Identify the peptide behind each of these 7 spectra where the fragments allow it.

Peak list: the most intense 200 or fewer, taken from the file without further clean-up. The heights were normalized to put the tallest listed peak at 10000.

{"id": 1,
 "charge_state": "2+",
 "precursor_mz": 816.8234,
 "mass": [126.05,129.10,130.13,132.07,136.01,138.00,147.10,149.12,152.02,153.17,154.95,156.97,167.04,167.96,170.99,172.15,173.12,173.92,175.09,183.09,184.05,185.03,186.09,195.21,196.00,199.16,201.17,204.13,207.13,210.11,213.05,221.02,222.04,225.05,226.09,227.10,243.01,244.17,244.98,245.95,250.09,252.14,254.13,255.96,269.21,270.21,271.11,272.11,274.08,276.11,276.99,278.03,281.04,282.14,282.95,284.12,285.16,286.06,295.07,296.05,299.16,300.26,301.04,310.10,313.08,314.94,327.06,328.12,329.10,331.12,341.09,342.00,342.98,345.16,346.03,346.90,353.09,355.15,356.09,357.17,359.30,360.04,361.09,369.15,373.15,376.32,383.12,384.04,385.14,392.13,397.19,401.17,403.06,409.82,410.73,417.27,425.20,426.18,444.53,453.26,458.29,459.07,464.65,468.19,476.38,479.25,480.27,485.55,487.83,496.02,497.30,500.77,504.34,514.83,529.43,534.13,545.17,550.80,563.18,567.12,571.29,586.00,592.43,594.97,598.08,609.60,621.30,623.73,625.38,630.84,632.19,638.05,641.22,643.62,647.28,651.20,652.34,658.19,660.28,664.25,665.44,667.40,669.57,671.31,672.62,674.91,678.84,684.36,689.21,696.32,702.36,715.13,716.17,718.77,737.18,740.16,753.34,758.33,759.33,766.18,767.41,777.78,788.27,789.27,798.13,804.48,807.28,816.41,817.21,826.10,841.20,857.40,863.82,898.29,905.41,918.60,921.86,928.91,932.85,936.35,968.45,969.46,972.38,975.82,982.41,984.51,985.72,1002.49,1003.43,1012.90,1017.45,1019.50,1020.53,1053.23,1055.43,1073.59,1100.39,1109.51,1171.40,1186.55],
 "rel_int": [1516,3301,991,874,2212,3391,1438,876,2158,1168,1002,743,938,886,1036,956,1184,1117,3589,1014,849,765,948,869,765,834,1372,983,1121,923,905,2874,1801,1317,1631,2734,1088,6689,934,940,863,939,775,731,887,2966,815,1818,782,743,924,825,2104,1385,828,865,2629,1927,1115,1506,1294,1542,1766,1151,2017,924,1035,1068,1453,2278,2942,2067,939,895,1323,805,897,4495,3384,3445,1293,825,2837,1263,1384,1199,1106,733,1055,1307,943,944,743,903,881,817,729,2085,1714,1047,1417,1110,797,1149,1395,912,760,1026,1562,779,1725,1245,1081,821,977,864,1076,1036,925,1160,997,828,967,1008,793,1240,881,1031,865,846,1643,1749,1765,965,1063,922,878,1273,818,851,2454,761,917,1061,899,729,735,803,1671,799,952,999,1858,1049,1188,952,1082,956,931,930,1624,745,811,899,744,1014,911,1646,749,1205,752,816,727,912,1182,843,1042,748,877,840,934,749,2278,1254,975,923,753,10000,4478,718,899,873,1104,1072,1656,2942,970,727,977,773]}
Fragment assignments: y3+ +GER (361.09), y10+ (1100.39), y11+ +A (1171.40), y5-H3PO4+ (545.17), y6-H3PO4+ (632.19), y9-H3PO4+ (905.41), y10-H3PO4+ (1002.49), y12-H3PO4+ (1186.55), b3-H2O+ (244.17), b4-H2O+ (331.12), a2+ (147.10), y1+ or b2+ (175.09)
Interpretation: SSSSLAPSEGSS[+79.9663]DGER, likely, 65% / SSSSLAPSEGS[+79.9663]SDGER, long shot, 30% / SSSSLAPS[+79.9663]EGSSDGER, long shot, 5%
Same sequence; the site is what is uncertain.

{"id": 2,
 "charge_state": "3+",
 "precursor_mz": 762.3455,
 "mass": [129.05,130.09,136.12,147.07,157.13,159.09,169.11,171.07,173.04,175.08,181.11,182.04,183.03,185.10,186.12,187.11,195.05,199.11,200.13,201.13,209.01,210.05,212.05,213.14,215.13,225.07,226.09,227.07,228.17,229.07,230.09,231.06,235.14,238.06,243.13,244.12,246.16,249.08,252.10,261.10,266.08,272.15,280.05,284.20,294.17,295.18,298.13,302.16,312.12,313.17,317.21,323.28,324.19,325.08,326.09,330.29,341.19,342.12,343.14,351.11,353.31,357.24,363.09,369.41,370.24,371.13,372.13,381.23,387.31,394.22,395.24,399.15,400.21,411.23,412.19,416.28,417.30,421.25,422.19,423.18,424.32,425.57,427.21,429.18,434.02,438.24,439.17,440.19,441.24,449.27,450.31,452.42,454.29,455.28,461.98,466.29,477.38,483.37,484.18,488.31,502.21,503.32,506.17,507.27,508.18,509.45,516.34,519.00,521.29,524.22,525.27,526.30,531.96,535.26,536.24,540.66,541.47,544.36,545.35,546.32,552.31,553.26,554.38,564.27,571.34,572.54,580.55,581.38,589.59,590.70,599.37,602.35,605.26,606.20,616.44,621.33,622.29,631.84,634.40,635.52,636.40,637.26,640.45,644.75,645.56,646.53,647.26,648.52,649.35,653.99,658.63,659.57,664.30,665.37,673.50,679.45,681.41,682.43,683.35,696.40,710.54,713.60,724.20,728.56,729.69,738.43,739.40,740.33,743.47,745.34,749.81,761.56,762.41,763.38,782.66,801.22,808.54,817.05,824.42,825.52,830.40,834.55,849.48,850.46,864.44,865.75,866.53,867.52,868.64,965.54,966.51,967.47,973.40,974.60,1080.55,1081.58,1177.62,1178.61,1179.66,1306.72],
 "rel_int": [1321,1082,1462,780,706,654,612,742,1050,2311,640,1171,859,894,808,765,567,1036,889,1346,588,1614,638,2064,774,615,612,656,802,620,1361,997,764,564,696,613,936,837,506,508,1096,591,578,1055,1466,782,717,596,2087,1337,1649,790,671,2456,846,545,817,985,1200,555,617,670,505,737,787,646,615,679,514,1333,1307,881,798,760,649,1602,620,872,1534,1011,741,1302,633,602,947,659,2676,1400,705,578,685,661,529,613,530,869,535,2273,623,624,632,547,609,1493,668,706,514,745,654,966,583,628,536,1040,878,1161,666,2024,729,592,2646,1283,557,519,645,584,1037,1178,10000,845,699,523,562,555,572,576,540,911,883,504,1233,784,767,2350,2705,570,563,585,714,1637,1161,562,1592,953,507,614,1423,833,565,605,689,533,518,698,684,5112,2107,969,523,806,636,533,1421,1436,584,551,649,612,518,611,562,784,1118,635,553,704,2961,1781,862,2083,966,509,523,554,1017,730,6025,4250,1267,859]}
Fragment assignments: y1+ +R (175.08), y2+ +A (246.16), y3+ +A (317.21), y4+ +V (416.28), y5+ +Q (544.36), y6+ +H (681.41), y6++ (341.19), y7+ +G (738.43), y8+ +Q (866.53), y9+ +V (965.54), y9++ (483.37), y10+ +D (1080.55), y11+ +P (1177.62), y11++ (589.59), y12+ +E (1306.72), y12++ (653.99), b2+ +[-17.0265]-QS (199.11), b3+ +L (312.12), b4+ +S (399.15), y2-H2O+ (228.17), y8-NH3+ (849.48), b2-H2O+ (181.11), b2-NH3+ (182.04), b3-H2O+ (294.17), b4-H2O+ (381.23), a2+ (171.07), a3+ (284.20), y4+ M+1 (417.30), y5+ M+1 (545.35), y6+ M+1 (682.43), y7+ M+1 (739.40), y8-NH3+ M+1 (850.46), y8+ M+1 (867.52), y9+ M+1 (966.51), y10+ M+1 (1081.58), y11+ M+1 (1178.61)
Interpretation: [-17.0265]-QSLSS[+79.9663]ADNLEPDVQGHQVAAR, likely, 75% / [-17.0265]-QSLS[+79.9663]SADNLEPDVQGHQVAAR, long shot, 20%
Same sequence; the site is what is uncertain.

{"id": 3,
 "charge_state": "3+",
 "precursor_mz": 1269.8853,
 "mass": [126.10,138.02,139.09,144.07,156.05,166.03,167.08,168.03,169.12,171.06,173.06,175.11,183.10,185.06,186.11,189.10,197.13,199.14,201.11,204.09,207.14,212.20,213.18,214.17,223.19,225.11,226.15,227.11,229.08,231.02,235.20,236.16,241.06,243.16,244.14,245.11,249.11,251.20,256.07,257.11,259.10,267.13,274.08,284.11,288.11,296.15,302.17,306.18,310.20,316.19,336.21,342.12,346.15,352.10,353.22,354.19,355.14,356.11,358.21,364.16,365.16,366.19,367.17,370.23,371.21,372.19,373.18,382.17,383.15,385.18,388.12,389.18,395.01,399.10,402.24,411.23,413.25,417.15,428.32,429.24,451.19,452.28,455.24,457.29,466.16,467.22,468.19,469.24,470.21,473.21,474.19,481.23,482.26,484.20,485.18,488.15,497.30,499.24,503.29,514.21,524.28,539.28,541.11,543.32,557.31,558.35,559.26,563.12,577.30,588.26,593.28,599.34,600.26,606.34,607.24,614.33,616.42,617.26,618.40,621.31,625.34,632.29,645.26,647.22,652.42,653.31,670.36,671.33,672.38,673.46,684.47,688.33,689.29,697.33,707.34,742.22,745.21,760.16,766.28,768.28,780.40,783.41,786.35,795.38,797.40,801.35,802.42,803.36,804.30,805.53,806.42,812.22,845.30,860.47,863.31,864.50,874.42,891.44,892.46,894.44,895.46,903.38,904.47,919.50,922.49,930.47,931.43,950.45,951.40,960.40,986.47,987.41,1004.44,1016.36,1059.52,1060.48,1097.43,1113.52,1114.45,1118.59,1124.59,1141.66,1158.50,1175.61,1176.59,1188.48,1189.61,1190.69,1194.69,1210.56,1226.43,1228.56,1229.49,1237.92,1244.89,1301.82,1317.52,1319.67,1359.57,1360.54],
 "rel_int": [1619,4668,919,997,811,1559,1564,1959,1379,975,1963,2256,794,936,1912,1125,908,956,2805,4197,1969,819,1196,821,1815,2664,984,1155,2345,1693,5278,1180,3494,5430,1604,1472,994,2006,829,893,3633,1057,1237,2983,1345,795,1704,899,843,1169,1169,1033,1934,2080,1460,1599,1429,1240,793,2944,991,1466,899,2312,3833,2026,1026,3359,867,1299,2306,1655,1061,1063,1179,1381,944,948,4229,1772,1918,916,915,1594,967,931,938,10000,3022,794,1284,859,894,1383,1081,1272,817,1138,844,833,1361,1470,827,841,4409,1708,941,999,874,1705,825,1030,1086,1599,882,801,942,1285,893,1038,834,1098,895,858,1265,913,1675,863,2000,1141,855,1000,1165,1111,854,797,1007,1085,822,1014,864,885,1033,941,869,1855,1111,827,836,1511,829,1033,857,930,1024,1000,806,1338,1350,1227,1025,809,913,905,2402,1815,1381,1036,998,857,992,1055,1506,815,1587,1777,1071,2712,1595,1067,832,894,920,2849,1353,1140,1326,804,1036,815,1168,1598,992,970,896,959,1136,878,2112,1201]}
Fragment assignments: none
Interpretation: no peptide assigned

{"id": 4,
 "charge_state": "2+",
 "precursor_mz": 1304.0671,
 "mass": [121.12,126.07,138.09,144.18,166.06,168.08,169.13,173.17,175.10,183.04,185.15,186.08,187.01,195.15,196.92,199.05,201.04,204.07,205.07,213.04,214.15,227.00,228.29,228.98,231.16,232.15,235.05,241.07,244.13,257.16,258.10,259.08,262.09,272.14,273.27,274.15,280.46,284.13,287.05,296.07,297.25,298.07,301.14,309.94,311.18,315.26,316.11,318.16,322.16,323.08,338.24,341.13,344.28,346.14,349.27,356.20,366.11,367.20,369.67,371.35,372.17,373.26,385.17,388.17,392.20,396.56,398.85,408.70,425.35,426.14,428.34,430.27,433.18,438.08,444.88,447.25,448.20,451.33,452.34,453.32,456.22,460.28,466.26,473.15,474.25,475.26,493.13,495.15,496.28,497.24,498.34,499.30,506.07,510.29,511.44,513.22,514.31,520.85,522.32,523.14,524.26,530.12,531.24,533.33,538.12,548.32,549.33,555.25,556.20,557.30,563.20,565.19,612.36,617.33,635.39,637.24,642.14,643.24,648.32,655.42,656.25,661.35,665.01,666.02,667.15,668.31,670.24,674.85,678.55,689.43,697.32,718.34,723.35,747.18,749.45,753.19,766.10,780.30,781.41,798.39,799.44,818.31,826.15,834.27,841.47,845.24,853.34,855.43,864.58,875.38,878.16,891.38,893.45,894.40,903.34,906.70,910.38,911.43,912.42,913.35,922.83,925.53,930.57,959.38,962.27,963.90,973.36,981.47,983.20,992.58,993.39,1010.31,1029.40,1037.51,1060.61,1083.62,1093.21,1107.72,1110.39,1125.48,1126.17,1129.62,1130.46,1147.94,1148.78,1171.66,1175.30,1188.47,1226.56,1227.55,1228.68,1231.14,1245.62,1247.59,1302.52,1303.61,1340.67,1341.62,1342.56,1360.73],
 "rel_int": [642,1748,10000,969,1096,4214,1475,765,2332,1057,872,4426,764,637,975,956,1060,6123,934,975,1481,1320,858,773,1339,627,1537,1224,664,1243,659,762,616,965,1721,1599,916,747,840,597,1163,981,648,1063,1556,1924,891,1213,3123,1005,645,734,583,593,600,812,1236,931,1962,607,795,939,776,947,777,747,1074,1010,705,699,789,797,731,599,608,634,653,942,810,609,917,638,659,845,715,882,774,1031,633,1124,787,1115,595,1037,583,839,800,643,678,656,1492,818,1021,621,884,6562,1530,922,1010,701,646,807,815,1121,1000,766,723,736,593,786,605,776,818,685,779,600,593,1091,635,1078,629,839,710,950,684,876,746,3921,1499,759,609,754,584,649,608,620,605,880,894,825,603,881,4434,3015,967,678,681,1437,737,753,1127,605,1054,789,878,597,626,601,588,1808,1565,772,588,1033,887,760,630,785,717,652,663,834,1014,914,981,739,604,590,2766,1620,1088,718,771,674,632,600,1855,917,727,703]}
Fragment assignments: none
Interpretation: unknown

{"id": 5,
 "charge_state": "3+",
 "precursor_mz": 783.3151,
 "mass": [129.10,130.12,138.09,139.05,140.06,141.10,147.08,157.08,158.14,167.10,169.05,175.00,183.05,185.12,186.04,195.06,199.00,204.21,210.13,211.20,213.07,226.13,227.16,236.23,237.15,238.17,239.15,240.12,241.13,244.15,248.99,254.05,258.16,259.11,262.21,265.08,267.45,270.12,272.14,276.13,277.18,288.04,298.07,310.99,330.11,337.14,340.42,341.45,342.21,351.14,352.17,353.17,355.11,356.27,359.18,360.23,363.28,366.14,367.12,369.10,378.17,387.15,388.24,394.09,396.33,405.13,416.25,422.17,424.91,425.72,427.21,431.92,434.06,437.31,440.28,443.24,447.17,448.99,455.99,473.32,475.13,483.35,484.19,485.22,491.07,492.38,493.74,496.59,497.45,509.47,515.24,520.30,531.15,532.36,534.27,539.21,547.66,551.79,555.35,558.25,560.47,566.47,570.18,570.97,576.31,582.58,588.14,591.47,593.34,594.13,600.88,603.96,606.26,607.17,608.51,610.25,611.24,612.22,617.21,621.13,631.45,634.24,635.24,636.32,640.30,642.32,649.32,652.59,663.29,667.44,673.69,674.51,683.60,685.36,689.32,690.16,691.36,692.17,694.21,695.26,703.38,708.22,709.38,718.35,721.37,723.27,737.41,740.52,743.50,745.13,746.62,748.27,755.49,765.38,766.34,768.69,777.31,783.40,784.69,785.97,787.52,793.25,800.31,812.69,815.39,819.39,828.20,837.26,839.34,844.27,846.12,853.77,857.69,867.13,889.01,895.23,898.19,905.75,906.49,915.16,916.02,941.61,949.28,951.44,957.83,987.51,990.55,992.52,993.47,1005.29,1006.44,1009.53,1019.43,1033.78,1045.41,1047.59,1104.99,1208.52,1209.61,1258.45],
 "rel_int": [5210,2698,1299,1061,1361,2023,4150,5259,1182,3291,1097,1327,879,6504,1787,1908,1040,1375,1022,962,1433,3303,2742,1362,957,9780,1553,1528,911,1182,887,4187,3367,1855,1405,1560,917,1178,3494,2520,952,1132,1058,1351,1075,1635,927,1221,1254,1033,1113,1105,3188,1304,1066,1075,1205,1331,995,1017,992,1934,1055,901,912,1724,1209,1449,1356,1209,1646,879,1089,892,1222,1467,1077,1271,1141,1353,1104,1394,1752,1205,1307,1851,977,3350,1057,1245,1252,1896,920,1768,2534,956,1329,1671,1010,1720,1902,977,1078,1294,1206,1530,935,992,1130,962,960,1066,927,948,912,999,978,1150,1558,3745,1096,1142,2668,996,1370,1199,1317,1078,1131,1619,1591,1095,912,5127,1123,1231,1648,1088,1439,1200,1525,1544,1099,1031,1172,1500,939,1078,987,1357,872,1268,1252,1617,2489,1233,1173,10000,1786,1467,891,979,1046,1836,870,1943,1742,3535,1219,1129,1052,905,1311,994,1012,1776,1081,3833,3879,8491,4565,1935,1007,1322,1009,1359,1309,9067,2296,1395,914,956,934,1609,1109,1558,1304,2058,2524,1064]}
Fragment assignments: y1+ +K (147.08), y2+ +E (276.13), y3+ +E (405.13), y4+ +E (534.27), y5+ +T (635.24), y6+ +M (766.34), y8+ +PE (992.52), y10+ +SE (1208.52), y15++ (915.16), b2+ +SP (185.12), b3+ +S[+79.9663] (352.17), b5+ +PA (520.30), b10++ (570.97), y1-H2O+ (129.10), b2-H2O+ (167.10), b3-H3PO4+ (254.05), a2+ (157.08), y5+ M+1 (636.32), y8+ M+1 (993.47)
Interpretation: SPS[+79.9663]PAPQEEHSEPEMTEEEK, toss-up, 50% / SPSPAPQEEHS[+79.9663]EPEMTEEEK, toss-up, 45% / S[+79.9663]PSPAPQEEHSEPEMTEEEK, long shot, 5%
Same sequence; the site is what is uncertain.

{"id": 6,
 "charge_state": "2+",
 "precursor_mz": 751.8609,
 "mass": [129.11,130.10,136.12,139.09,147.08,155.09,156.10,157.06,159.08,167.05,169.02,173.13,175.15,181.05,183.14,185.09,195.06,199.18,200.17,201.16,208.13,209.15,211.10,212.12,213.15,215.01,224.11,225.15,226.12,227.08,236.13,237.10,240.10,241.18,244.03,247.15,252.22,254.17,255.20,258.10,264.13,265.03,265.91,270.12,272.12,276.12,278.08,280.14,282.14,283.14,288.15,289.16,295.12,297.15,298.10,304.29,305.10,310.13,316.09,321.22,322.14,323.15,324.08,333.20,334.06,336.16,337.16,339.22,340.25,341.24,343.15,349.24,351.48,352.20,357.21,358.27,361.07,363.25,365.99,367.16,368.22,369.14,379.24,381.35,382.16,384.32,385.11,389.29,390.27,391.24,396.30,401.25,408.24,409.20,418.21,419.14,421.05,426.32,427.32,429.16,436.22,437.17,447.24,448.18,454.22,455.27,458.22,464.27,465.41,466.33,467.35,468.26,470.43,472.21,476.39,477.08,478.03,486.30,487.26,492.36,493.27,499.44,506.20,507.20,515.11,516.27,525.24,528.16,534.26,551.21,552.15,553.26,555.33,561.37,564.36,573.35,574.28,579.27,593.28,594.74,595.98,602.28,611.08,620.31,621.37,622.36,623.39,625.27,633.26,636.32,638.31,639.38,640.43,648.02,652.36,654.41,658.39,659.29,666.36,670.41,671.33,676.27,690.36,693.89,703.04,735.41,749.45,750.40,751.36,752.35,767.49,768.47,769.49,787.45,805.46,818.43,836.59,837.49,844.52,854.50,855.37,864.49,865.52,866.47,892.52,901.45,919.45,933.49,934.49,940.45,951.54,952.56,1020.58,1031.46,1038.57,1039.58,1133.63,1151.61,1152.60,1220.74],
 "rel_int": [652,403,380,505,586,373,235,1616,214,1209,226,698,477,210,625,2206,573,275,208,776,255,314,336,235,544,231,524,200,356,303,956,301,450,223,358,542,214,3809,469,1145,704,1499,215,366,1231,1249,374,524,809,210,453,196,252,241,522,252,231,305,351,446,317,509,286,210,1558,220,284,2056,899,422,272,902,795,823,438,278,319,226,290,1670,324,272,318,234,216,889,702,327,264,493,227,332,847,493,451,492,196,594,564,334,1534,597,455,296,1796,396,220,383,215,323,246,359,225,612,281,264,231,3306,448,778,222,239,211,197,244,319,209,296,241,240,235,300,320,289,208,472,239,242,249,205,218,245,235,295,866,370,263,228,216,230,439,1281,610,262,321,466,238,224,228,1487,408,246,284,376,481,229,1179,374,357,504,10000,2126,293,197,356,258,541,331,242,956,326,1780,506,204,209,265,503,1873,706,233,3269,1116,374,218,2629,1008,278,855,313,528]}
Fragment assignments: y1+ +K (147.08), y2+ +E (276.12), y3+ +I (389.29), y4+ +P (486.30), y5+ +S (573.35), y6+ +P (670.41), y7+ +P (767.49), y7++ (384.32), y8+ +S (854.50), y9+ +P (951.54), y10+ +S (1038.57), y11+ +L (1151.61), b2+ +S[+79.9663]P (265.03), b3+ +S (352.20), y2-H2O+ (258.10), y7-H2O+ (749.45), y9-H2O+ (933.49), y10-H2O+ (1020.58), y11-H2O+ (1133.63), b2-H3PO4+ (167.05), b3-H3PO4+ (254.17), b3-H2O+ (334.06), b4-H3PO4+ (367.16), b5-H3PO4+ (454.22), b5-H2O+ (534.26), b6-H3PO4+ (551.21), b7-H3PO4+ (638.31), b8-H3PO4+ (735.41), b10-H3PO4+ (919.45), a6+ (621.37), b4-H3PO4+ M+1 (368.22), b5-H3PO4+ M+1 (455.27), y4+ M+1 (487.26), y5+ M+1 (574.28), y6+ M+1 (671.33), y7+ M+1 (768.47), y8+ M+1 (855.37), y9+ M+1 (952.56), y10+ M+1 (1039.58), y11+ M+1 (1152.60)
Interpretation: S[+79.9663]PSLSPSPPSPIEK, very likely, 90% / SPS[+79.9663]LSPSPPSPIEK, long shot, 10%
Same sequence; the site is what is uncertain.
Formula: C63H104N15O25P
Error: +0.5 ppm

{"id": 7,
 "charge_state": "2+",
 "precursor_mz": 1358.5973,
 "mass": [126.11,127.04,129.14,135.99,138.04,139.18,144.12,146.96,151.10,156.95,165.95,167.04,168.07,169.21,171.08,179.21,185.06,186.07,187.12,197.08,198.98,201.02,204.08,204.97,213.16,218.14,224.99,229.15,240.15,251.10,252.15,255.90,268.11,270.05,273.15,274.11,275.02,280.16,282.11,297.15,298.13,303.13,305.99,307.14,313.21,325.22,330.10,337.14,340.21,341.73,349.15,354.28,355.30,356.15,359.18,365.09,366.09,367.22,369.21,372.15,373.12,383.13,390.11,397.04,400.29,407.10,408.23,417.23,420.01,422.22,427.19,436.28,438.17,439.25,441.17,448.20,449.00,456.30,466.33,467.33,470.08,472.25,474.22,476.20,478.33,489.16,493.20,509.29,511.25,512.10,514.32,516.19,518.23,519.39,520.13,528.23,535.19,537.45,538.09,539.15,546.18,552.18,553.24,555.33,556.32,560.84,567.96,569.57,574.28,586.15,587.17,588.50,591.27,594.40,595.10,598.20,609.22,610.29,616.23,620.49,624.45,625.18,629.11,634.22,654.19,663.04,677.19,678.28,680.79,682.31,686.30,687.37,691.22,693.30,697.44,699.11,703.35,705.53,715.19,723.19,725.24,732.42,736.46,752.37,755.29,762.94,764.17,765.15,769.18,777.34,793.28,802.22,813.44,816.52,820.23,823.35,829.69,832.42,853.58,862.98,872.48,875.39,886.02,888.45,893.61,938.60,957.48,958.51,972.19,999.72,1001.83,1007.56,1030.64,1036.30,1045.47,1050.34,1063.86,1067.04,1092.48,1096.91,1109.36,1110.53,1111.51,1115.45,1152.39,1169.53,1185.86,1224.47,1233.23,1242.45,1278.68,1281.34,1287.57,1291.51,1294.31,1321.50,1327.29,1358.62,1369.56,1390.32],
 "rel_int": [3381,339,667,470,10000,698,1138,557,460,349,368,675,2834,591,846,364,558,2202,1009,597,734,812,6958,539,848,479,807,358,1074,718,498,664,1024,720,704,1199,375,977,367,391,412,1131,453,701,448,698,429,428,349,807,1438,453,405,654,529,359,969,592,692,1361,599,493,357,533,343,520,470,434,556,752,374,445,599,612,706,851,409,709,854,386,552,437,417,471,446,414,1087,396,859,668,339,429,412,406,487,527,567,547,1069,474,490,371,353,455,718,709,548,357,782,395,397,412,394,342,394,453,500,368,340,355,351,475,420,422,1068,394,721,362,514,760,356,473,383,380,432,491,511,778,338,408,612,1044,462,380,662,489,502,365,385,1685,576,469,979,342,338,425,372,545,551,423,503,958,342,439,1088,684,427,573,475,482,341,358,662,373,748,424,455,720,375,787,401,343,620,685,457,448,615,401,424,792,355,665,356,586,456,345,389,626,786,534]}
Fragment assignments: none
Interpretation: none found

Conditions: Sample organism: Mus musculus. Recorded on Orbitrap Fusion Lumos. Fragment tolerance: 0.5 m/z.